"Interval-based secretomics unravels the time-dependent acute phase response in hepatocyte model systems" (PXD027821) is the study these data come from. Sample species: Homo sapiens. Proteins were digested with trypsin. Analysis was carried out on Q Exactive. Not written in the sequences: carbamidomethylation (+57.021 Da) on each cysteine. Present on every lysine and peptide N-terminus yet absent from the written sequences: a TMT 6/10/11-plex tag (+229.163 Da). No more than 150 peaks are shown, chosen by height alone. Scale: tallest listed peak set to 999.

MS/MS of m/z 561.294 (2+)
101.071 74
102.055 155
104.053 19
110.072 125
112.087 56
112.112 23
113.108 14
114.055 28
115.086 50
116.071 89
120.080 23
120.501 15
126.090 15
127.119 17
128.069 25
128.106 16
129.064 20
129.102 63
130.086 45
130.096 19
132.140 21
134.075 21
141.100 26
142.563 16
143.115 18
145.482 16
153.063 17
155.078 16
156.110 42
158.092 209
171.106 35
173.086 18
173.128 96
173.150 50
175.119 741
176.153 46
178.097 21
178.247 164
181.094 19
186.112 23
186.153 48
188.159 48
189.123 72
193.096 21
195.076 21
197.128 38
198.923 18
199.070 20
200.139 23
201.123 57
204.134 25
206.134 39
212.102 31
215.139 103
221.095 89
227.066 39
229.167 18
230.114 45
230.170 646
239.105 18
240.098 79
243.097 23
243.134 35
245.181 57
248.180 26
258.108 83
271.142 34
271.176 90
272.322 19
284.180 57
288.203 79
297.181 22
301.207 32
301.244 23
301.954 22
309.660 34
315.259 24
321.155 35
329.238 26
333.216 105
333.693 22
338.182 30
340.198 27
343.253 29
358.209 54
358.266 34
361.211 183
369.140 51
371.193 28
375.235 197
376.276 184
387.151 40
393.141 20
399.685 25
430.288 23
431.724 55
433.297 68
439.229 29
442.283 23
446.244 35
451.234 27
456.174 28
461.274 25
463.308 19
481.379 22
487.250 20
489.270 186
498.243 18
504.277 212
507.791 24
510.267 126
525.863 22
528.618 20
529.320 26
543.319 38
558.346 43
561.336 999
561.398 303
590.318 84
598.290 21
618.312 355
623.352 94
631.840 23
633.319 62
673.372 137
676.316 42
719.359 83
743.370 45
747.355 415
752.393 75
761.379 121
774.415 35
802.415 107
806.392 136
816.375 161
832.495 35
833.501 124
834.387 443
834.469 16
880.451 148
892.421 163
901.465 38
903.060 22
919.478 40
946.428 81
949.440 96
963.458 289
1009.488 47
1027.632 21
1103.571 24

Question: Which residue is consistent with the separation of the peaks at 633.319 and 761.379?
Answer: The gap amounts to 128.060; the matching residue is glutamine (Q) at residue mass 128.059.

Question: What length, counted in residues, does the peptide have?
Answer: The peptide is 7 residues long.

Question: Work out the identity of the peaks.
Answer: 175.119 -> y1 +R; 288.203 -> y2 +L; 375.235 -> y3 +S; 504.277 -> y4 +E; 633.319 -> y5 +E; 761.379 -> y6 +Q; 361.211 -> b1 +M; 489.270 -> b2 +Q; 618.312 -> b3 +E; 747.355 -> b4 +E; 834.387 -> b5 +S; 158.092 -> y1-NH3; 271.176 -> y2-NH3; 358.209 -> y3-NH3; 487.250 -> y4-NH3; 743.370 -> y6-H2O; 816.375 -> b5-H2O; 333.216 -> a1; 461.274 -> a2; 590.318 -> a3; 719.359 -> a4; 806.392 -> a5; 173.128 -> internal-SL-CO; 201.123 -> internal-SL; 230.114 -> internal-QE-CO; 240.098 -> internal-QE-H2O; 258.108 -> internal-QE; 369.140 -> internal-QEE-H2O; 387.151 -> internal-QEE; 101.071 -> imm Q; 102.055 -> imm E; 104.053 -> imm M; 112.087 -> imm R-NH3; 230.170 -> tag ion; 127.119 -> tag reporter

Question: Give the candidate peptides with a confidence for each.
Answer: MQEESLR - very strong, 99%

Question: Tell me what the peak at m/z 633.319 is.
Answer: The peak at m/z 633.319 is the ion y5, which here means the last 5 residues (EESLR), charge 1+.